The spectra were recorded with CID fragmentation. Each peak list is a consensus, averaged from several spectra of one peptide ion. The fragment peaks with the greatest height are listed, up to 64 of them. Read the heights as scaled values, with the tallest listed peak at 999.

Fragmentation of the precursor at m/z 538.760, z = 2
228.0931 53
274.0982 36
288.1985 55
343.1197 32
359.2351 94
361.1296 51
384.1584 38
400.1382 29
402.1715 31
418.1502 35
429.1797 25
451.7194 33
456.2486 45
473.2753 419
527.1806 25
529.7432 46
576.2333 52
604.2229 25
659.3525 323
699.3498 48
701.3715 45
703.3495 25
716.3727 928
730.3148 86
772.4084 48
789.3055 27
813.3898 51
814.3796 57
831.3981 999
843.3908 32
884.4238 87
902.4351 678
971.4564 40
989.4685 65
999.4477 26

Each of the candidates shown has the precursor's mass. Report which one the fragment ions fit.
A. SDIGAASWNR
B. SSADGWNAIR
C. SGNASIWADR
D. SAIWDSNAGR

Final answer: B, SSADGWNAIR. Matched fragment ions of the b and y series: 2 for A, 12 for B, 2 for C and 2 for D.

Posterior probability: 0.99
Peak assignments: b3-H2O at 228.0931, internal SAD at 274.0982, y2 at 288.1985, b4-H2O at 343.1197, y3 at 359.2351, b4 at 361.1296, b5-H2O at 400.1382, b5 at 418.1502, internal GWNA at 429.1797, y8^2 at 451.7194, y4-NH3 at 456.2486, y4 at 473.2753, precursor-H2O^2 at 529.7432, a6 at 576.2333, b6 at 604.2229, y5 at 659.3525, y6-NH3 at 699.3498, y6 at 716.3727, b8 at 789.3055, y7-H2O at 813.3898, y7 at 831.3981, y8-H2O at 884.4238, y8 at 902.4351, y9-H2O at 971.4564, y9 at 989.4685